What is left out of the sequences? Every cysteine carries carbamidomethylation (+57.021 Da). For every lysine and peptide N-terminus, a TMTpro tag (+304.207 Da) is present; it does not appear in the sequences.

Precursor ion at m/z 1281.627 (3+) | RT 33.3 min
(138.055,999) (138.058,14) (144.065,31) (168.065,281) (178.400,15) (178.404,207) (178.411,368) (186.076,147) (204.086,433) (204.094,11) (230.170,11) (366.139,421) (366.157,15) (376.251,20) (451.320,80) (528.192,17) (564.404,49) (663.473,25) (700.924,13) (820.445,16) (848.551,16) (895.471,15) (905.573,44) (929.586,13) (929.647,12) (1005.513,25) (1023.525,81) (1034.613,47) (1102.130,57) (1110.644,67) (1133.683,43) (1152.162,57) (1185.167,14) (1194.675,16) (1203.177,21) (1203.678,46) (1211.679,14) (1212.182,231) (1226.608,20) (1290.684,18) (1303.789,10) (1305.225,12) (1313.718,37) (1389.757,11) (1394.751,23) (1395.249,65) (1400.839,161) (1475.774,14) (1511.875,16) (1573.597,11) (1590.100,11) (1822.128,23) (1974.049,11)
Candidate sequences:
1. AN[Glycan:HexNAc4Hex5]TTQPGIVEGGQVLK, 90%
PTMs: an N-glycan of composition HexNAc4Hex5 on N2 | Share of listed intensity explained: 75% | Backbone bonds with an ion: 10 of 15 | Taxon: Homo sapiens | Precursor neutral mass: 3841.859 Da
Peak identities:
(138.055,999) [oxonium HexNAc fragment] (138.058,14) [?] (144.065,31) [oxonium HexNAc fragment] (168.065,281) [oxonium HexNAc-2H2O] (178.400,15) [?] (178.404,207) [?] (178.411,368) [?] (186.076,147) [oxonium HexNAc-H2O] (204.086,433) [oxonium HexNAc] (204.094,11) [?] (230.170,11) [?] (366.139,421) [oxonium HexHexNAc] (366.157,15) [?] (376.251,20) [b1+] (451.320,80) [y1+] (528.192,17) [oxonium Hex2HexNAc] (564.404,49) [y2+] (663.473,25) [y3+] (700.924,13) [y11++] (820.445,16) [b5+] (848.551,16) [y5+] (895.471,15) [?] (905.573,44) [y6+] (929.586,13) [?] (929.647,12) [?] (1005.513,25) [?] (1023.525,81) [?] (1034.613,47) [y7+] (1102.130,57) [?] (1110.644,67) [Y0++] (1133.683,43) [y8+] (1152.162,57) [?] (1185.167,14) [?] (1194.675,16) [?] (1203.177,21) [?] (1203.678,46) [?] (1211.679,14) [?] (1212.182,231) [Y1++] (1226.608,20) [?] (1290.684,18) [?] (1303.789,10) [y10+] (1305.225,12) [?] (1313.718,37) [Y2++] (1389.757,11) [?] (1394.751,23) [Y3++] (1395.249,65) [Y3++ isotope] (1400.839,161) [y11+] (1475.774,14) [Y4++] (1511.875,16) [y12-NH3+] (1573.597,11) [?] (1590.100,11) [?] (1822.128,23) [?] (1974.049,11) [?]

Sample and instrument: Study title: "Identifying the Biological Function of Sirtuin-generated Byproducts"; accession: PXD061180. Taxonomy: Homo sapiens. Experimental condition: strain: HCT116; material: cell lysate; extract: soluble fraction after 48-58 °C heat gradient; multiplexed treatments: water control, O-acetyl-ADP-ribose, ADP-ribose, nicotinamide, NAD, AMP (1 mM each). Digested with trypsin. Setup: Orbitrap Fusion Lumos, HCD.